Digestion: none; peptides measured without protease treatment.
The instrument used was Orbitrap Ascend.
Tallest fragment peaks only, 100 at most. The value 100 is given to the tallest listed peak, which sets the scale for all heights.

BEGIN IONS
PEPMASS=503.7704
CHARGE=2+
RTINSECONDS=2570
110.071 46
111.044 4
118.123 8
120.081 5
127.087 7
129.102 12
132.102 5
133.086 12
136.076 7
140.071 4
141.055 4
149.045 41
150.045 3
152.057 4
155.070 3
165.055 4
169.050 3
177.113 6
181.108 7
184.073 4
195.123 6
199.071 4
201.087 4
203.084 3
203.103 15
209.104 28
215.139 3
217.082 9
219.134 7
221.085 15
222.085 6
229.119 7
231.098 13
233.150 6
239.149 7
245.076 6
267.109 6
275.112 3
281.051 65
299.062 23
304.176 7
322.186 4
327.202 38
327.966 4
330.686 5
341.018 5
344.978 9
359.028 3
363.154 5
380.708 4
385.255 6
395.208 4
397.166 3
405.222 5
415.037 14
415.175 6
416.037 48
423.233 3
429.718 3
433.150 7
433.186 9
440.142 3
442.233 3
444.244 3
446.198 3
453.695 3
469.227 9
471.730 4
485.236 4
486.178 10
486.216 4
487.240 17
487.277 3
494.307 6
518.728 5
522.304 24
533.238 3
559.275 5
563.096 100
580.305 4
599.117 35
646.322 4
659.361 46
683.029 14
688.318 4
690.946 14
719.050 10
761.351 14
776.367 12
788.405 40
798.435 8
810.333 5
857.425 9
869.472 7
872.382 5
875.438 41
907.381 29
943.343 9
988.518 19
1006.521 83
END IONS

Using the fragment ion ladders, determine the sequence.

Charge 2+ and m/z 503.7704 put the neutral mass of the precursor at 1005.526 Da.

y ladder (C-terminus first), start = water + proton (19.018):
y1 132.102: +113.084 = L/I
y2 219.134: +87.032 = S
y4 485.236: +266.102 = tentatively E + H, order unknown
y 798.435: +313.199 = a gap (residues unknown)
y 869.472: +71.037 = A
Difference between MH+ and the last y ion: 137.06 = H

Starting from a proton (1.007), the b series reads from the N-terminus:
b2 209.104: +208.097 = tentatively A + H, order unknown
b3 322.186: +113.082 = L/I
b4 423.233: +101.047 = T
b5 522.304: +99.071 = V
b6 659.361: +137.057 = H
b7 788.405: +129.044 = E
b8 875.438: +87.033 = S
Subtract the last b ion from the whole peptide (MH+, less water): 113.08 = L/I

The matched peptide reads HALTVHESL and has a calculated mass of 1005.524 Da. The masses do not tell L from I, so that choice is not read from the ladders.

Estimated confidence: 0.99
Peak annotations: {"110.071": "immonium H", "132.102": "y1", "181.108": "a2", "209.104": "b2", "219.134": "y2", "304.176": "b3-H2O", "322.186": "b3", "405.222": "b4-H2O", "423.233": "b4", "485.236": "y4", "494.307": "a5", "522.304": "b5", "659.361": "b6", "788.405": "b7", "798.435": "y7", "857.425": "b8-H2O", "869.472": "y8", "875.438": "b8"}